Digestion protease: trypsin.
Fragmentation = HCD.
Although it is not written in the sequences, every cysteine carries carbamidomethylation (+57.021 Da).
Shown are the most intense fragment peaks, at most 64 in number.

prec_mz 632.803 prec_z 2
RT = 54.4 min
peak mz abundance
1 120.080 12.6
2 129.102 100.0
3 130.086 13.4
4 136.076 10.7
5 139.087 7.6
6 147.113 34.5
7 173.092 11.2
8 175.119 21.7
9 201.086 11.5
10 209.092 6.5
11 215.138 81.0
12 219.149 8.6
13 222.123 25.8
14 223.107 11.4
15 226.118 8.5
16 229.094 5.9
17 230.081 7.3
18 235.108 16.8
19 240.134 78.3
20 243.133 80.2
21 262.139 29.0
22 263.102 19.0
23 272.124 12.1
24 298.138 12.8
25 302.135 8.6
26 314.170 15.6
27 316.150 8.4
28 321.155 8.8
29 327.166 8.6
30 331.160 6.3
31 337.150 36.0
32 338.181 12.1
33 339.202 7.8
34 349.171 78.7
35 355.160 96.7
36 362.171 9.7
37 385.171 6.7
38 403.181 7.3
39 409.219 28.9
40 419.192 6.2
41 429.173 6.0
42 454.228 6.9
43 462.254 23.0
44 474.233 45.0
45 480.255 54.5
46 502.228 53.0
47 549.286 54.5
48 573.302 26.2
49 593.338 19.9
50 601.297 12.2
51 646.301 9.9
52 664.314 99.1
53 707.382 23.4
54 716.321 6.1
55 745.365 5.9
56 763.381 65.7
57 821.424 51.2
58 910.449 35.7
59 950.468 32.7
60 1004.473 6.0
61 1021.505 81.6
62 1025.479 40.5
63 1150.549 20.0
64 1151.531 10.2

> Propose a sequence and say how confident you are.
[Gln->pyro-Glu]-QKDFVDSLSDK
Confidence: 0.99

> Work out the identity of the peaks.
120.08 is immonium F | 129.10 is y(1)-H2O | 130.09 is y(1)-NH3 | 147.11 is y(1) | 222.12 is b(2)-H2O | 223.11 is b(2)-NH3 | 235.11 is int(DF-CO) | 240.13 is b(2) | 262.14 is y(2) | 263.10 is int(DF) | 298.14 is int(DSL-H2O) | 302.14 is int(VDS) | 316.15 is int(DSL) | 327.17 is a(3) | 331.16 is y(3)-H2O | 337.15 is b(3)-H2O | 349.17 is y(3) | 355.16 is b(3) | 362.17 is int(DFV) | 403.18 is int(DSLS) | 462.25 is y(4) | 474.23 is a(4) | 502.23 is b(4) | 549.29 is y(5) | 573.30 is a(5) | 601.30 is b(5) | 646.30 is y(6)-H2O | 664.31 is y(6) | 716.32 is b(6) | 745.37 is y(7)-H2O | 763.38 is y(7) | 910.45 is y(8) | 1025.48 is y(9)

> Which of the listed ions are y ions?
y1, y2, y3, y4, y5, y6, y7, y8 and y9.